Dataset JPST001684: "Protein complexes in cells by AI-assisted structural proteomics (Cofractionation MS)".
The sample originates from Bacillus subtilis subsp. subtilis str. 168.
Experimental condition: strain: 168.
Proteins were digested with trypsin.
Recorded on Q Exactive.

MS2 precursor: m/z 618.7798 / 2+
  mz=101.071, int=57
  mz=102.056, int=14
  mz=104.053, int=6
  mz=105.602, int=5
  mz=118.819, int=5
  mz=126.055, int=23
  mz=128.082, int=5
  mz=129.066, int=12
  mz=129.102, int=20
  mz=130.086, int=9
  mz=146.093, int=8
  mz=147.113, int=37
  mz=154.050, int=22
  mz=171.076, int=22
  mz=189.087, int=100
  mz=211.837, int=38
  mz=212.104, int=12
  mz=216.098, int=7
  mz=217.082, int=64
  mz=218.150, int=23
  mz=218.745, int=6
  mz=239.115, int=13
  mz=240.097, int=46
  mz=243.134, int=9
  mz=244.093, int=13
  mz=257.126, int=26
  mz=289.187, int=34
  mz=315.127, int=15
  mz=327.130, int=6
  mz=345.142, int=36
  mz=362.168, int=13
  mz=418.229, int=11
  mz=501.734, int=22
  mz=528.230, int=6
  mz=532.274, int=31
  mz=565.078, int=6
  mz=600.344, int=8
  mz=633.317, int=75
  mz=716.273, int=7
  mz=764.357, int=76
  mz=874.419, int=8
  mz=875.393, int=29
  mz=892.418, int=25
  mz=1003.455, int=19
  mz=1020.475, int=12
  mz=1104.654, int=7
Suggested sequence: SEQQMTNEAAK
Confidence: 99%
PTMs: none | Chemical formula: C48H81N15O21S | Calculated monoisotopic mass: 1235.5452 Da | Error: -0.1 ppm | Explained intensity: 73% | Backbone bonds with an ion: 9 of 10 | Taxon: Bacillus subtilis | Neutral mass: 1235.545 Da
Ions assigned: y1 147.113, y2 218.150, y3 289.187, y4 418.229, y5 532.274, y6 633.317, y7 764.357, y8 892.418, y9 1020.475, b2 217.082, b3 345.142, y1-H2O 129.102, y1-NH3 130.086, y8-NH3 875.393, y9-NH3 1003.455, y9-H2O++ 501.734, b3-H2O 327.130, a2 189.087, internal-TN 216.098, internal-NE 244.093, internal-QQ 257.126, internal-NEA 315.127, imm(Q) 101.071, imm(E) 102.056, imm(M) 104.053